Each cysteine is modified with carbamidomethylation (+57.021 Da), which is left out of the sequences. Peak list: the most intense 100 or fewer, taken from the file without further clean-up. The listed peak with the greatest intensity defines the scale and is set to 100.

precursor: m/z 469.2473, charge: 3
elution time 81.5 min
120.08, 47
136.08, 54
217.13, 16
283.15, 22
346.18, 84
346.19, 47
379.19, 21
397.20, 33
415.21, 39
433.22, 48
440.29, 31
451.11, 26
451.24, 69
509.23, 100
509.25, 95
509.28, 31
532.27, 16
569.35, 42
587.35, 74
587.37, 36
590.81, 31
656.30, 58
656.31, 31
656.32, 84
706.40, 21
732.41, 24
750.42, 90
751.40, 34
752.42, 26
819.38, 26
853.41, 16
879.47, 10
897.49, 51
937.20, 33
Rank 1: KTIPFYFYGNR (confident, 99%)
Modifications: none | Chemical formula: C69H96N16O16 | Monoisotopic mass: 1404.7190 Da | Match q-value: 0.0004 | Protein's organism: Fasciola hepatica | Order not shown by the fragments: K1-P4, G9-R11
Labelled peaks: imm F at 120.08 | imm Y at 136.08 | y3 at 346.18 | b4 at 440.29 | y4 at 509.25 | b5-H2O at 569.35 | b5 at 587.35 | y5 at 656.31 | b6-H2O at 732.41 | b6 at 750.42 | y6 at 819.38 | b7-H2O at 879.47 | b7 at 897.49

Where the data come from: The material is from Fasciola hepatica. The sample: material: extracellular vesicles from excretory-secretory products; time: adult stage, 5 h culture; extract: gravity flow dialysis isolation. Digestion enzyme: trypsin.